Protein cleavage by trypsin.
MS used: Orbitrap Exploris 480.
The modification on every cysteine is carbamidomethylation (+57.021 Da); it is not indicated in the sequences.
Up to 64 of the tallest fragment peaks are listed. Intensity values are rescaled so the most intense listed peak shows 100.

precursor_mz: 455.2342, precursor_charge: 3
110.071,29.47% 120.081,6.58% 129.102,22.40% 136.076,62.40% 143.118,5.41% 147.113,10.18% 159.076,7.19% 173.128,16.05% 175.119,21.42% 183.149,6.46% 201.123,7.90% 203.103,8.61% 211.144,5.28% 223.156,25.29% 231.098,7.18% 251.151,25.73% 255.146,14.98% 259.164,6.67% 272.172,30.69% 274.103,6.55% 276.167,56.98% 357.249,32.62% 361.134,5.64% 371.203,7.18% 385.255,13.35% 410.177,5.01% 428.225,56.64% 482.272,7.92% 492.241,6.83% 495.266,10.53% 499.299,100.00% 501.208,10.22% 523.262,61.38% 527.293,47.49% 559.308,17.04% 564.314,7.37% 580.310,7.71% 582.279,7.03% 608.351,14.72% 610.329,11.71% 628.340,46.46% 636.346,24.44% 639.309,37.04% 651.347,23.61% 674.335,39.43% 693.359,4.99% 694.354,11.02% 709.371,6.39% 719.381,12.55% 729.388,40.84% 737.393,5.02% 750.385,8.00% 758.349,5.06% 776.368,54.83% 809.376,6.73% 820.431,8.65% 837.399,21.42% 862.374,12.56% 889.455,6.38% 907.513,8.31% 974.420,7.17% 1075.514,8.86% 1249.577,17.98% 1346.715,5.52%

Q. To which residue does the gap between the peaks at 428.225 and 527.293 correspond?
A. The match is valine (V): gap 99.068, residue mass 99.068.

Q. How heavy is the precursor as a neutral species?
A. Mass (neutral) 1362.681 Da, computed as (m/z − 1.00728) × 3.

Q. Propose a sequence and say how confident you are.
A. RVDGVYDSDPLK
Estimated probability: 0.99

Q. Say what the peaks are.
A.
| m/z | ion |
|---|---|
| 120.081 | b2-NH3²⁺ |
| 129.102 | y1-H2O |
| 136.076 | immonium Y |
| 147.113 | y1 |
| 255.146 | b5-H2O²⁺ |
| 357.249 | y3 |
| 371.203 | b3 |
| 428.225 | b4 |
| 499.299 | a5 |
| 527.293 | b5 |
| 559.308 | y5 |
| 674.335 | y6 |
| 837.399 | y7 |

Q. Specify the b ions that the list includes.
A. b3, b4 and b5.

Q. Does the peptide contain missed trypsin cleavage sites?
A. The sequence shows 1: after R1.